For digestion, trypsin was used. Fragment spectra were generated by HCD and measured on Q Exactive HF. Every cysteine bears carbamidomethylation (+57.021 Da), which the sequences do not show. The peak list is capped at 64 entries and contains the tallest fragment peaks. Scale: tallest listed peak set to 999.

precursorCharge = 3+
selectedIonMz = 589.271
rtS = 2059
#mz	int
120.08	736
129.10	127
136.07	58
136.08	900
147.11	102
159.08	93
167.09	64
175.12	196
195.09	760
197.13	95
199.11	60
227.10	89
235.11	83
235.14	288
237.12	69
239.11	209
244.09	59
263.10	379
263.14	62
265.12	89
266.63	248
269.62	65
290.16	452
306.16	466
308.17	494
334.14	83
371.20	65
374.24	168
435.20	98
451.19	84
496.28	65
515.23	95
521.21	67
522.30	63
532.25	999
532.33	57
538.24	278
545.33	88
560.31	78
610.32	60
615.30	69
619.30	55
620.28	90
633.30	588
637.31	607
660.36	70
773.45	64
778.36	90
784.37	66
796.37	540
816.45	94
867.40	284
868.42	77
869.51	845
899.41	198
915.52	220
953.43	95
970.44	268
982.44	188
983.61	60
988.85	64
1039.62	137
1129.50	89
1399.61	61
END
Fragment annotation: 175.12 is y1 +R; 306.16 is y2 +M; 435.20 is y3 +E; 532.25 is y4 +P; 266.63 is y4++; 633.30 is y5 +T; 796.37 is y6 +Y; 867.40 is y7 +A; 982.44 is y8 +D; 1129.50 is y9 +F; 239.11 is b2 +TH; 538.24 is b5 +NQG; 269.62 is b5++; 637.31 is b6 +V; 784.37 is b7 +F; 899.41 is b8 +D; 970.44 is b9 +A; 515.23 is y4-NH3; 615.30 is y5-H2O; 778.36 is y6-H2O; 521.21 is b5-NH3; 619.30 is b6-H2O; 620.28 is b6-NH3; 199.11 is int TP; 227.10 is int PE; 235.11 is int AY; 237.12 is int YT-CO; 263.10 is int FD; 265.12 is int YT; 334.14 is int FDA; 120.08 is imm(F); 136.08 is imm(Y)
Possible peptides:
1. THNQGVFDAYTPEMR [0.99]
Formula: C76H112N22O25S
Cleavages seen: 11 of 14
Observed mass: 1764.791 Da